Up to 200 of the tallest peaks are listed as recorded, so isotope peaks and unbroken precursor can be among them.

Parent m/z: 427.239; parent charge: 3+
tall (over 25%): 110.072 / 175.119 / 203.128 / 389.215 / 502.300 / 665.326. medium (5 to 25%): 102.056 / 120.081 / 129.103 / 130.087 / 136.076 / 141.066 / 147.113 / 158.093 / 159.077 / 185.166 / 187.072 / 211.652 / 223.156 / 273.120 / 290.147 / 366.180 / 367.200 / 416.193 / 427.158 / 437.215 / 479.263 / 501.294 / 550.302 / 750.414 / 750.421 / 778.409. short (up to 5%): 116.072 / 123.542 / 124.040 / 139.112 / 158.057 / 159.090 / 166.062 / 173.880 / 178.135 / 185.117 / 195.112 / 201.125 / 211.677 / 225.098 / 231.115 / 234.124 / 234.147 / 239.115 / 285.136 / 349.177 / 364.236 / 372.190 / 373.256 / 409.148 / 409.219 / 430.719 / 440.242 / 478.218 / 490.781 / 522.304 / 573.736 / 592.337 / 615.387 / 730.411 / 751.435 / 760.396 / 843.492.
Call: GELHLDIIVDR, near certain
PTMs: none
Formula: C56H94N16O18
Matched intensity: 64%
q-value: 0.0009
Protein's organism: Bacillus subtilis
Neutral mass: 1278.695 Da
Peptide ends: one end was not made by the enzyme
Residues whose order the peaks leave open: G1-E2
Peak labels:
175.119	y1 +R
290.147	y2 +D
389.215	y3 +V
195.112	y3²⁺
502.300	y4 +I
615.387	y5 +I
730.411	y6 +D
843.492	y7 +L
490.781	y8²⁺ +H
187.072	b2 +GE
437.215	b4 +LH
550.302	b5 +L
665.326	b6 +D
778.409	b7 +I
158.093	y1-NH3
273.120	y2-NH3
372.190	y3-NH3
760.396	b7-H2O
159.077	a2
409.219	a4
522.304	a5
750.414	a7
364.236	int. LHL
366.180	int. HLD
479.263	int. LHLD
102.056	immonium E
110.072	immonium H

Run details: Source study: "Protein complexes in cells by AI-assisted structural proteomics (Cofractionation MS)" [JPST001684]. The sample under study is from Bacillus subtilis subsp. subtilis str. 168. Conditions of this sample: strain: 168. Digested with trypsin. Acquisition was done on Q Exactive.